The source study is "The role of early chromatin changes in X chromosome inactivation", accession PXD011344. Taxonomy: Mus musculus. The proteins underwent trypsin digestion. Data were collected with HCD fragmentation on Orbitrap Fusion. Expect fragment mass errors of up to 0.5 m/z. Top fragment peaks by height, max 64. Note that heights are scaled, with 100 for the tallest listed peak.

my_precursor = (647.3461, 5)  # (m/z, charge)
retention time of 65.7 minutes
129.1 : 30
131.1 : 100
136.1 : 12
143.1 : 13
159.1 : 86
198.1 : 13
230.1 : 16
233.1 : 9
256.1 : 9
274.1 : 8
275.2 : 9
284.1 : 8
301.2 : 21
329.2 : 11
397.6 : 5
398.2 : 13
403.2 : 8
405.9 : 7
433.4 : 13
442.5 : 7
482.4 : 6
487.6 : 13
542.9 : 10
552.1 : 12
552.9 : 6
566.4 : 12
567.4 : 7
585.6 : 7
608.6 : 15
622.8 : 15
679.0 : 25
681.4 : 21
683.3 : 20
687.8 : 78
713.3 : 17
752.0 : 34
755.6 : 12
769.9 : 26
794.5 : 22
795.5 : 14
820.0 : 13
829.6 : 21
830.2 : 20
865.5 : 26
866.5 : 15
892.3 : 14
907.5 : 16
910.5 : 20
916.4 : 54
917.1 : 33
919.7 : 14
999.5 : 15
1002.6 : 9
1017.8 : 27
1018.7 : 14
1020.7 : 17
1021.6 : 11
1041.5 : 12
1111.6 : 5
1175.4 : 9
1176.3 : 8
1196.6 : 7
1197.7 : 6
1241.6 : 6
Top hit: SAASGIPYHSEVPVSLKEAICEVALDYKKK (confidence 99%)
PTMs: none
Molecular formula: C145H234N36O45S
Monoisotopic mass: 3231.6850 Da
Error: +2.8 ppm
Intensity explained: 46%
Backbone bonds with an ion: 15 of 29
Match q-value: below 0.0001
Protein: Spectrin beta chain, non-erythrocytic 1 (Sptbn1, Q62261)
Location: 2241-2270
Observed mass: 3231.694 Da
Residues whose order the peaks leave open: S1-A2, S4-I6, P7-Y8, S10-V12, P13-V14, S15-K17, E18-I20, C21-V23
Annotated peaks: a2 at 131.1 | b2 at 159.1 | y24+++ at 916.4 | y1-H2O at 129.1 | y18++ at 1017.8 | y7 at 865.5 | y6 at 794.5 | y22+++ at 829.6 | y5 at 681.4 | b3 at 230.1 | y7 isotope at 866.5 | y6 isotope at 795.5 | y16++ at 919.7 | y7++ at 433.4 | y13++ at 755.6 | imm. Y at 136.1 | y4 at 566.4 | y2 at 275.2 | y21++ at 1175.4 | y3 at 403.2 | y10 at 1196.6 | y10 isotope at 1197.7